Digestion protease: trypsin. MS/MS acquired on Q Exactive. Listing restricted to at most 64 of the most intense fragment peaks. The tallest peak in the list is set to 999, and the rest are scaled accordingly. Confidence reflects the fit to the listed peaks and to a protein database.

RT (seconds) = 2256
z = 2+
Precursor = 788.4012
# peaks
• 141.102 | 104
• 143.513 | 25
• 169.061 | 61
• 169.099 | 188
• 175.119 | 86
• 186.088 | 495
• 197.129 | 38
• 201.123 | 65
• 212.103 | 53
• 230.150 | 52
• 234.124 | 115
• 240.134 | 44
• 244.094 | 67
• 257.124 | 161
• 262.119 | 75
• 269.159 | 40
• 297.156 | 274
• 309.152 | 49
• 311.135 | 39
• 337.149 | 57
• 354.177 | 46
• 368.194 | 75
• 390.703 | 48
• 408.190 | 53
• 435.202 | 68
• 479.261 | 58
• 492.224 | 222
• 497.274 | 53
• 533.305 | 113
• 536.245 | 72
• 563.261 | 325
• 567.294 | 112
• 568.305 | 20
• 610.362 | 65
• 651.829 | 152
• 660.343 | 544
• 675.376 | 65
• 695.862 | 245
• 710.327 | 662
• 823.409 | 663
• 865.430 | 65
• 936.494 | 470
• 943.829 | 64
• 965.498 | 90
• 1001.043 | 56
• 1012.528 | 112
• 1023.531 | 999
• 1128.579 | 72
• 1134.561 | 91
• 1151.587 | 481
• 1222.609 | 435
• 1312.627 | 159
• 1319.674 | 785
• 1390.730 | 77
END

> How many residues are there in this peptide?
15 residues long.

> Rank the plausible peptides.
ANAPAQSLLFAGMER, 99%

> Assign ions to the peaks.
| m/z | ion |
|---|---|
| 141.102 | internal-AP-CO |
| 169.061 | b2-NH3 |
| 169.099 | internal-AP |
| 175.119 | y1 |
| 186.088 | b2 |
| 201.123 | internal-SL |
| 240.134 | internal-APA |
| 257.124 | b3 |
| 297.156 | internal-PAQ |
| 337.149 | b4-NH3 |
| 354.177 | b4 |
| 368.194 | internal-APAQ |
| 408.190 | b5-NH3 |
| 435.202 | y3 |
| 492.224 | y4 |
| 497.274 | internal-PAQSL |
| 536.245 | b6-NH3 |
| 563.261 | y5 |
| 567.294 | y10-H2O++ |
| 651.829 | y12-NH3++ |
| 660.343 | y12++ |
| 695.862 | y13++ |
| 710.327 | y6 |
| 823.409 | y7 |
| 936.494 | y8 |
| 1023.531 | y9 |
| 1134.561 | y10-NH3 |
| 1151.587 | y10 |
| 1319.674 | y12 |

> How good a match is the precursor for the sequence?
The m/z should be 788.4010 in theory, so the error is +0.2 ppm.

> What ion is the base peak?
Identity of m/z 1023.531: y9 - the last 9 residues (SLLFAGMER), charge 1+.

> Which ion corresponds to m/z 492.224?
m/z 492.224: y4, the last 4 residues (GMER), charge 1+.